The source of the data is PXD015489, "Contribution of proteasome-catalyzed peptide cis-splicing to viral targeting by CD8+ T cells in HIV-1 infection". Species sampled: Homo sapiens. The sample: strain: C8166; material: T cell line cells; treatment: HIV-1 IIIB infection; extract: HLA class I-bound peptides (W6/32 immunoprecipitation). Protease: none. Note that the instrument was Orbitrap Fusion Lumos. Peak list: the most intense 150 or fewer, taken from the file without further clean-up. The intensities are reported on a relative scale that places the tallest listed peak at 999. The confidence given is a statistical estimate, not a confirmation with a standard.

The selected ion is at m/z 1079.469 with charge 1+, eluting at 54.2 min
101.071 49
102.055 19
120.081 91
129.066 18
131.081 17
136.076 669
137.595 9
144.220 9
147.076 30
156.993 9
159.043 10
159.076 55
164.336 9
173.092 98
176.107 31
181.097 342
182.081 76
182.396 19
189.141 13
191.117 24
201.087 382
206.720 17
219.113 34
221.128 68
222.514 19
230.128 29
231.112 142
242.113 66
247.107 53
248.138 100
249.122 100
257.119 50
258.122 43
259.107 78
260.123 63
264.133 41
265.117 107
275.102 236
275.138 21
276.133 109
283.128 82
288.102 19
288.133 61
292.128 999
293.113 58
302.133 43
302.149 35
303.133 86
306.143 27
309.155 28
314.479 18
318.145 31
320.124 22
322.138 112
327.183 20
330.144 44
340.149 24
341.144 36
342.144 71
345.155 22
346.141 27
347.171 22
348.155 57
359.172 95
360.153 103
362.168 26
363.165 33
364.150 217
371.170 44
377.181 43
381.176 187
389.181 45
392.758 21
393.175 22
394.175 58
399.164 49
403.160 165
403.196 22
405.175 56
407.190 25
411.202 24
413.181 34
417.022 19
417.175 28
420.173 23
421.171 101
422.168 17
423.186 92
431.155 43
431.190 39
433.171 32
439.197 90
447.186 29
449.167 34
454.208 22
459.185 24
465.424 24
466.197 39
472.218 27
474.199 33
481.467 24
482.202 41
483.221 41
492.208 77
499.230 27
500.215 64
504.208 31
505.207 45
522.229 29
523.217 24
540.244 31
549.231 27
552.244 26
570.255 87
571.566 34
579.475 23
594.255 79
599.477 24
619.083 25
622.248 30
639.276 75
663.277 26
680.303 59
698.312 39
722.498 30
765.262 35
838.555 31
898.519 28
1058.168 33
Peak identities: 182.081 y1 +Y, 283.128 y2 +T, 340.149 y3 +G, 201.087 b2 +AE, 364.150 b3 +Y, 492.208 b4 +Q, 639.276 b5 +F, 265.117 y2-18, 322.138 y3-18, 423.186 y4-18, 570.255 y5-18, 698.312 y6-18, 474.199 b4-18, 622.248 b5-17, 173.092 a2, 242.113 int(TGT-18), 260.123 int(TGT), 288.133 int(FTG-18), 306.143 int(FTG), 359.172 int(QFT-18), 377.181 int(QFT), 403.160 int(EYQ-18), 407.190 int(FTGT), 421.171 int(EYQ), 439.197 int(YQF), 540.244 int(YQFT), 101.071 imm. Q, 102.055 imm. E, 120.081 imm. F, 136.076 imm. Y
Interpretation: AEYQFTGTY [99%]
PTMs: none
Chemical formula: C50H66N10O17
Calculated monoisotopic mass: 1078.4607 Da
Matched intensity: 37%
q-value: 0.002
Species: Homo sapiens
Precursor neutral mass: 1078.462 Da
Stretches of unproven order: A1-E2